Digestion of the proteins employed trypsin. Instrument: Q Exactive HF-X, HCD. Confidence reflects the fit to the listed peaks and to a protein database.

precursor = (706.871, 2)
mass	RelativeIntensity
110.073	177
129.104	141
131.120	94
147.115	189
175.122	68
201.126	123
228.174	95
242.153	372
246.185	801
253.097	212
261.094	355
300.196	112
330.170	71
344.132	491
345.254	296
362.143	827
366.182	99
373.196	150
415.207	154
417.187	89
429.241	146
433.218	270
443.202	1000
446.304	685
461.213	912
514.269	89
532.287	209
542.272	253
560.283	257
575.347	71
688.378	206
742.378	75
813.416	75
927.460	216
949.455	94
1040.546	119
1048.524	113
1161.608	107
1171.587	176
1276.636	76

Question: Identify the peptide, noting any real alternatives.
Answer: {"LQMINAEVMAHR": "high"}

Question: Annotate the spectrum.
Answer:
| m/z | ion |
|---|---|
| 110.073 | imm. H |
| 175.122 | y1 |
| 242.153 | b2 |
| 373.196 | b3 |
| 742.378 | y6 |
| 813.416 | y7 |
| 927.460 | y8 |
| 1040.546 | y9 |
| 1171.587 | y10 |

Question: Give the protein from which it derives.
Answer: DUF1128 domain-containing protein (BTBSAS_10187, A0A2X0QXI1, Brochothrix thermosphacta), residues 22 to 33; number of other genes with the same peptide: 1.

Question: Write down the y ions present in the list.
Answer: y1, y6, y7, y8, y9 and y10.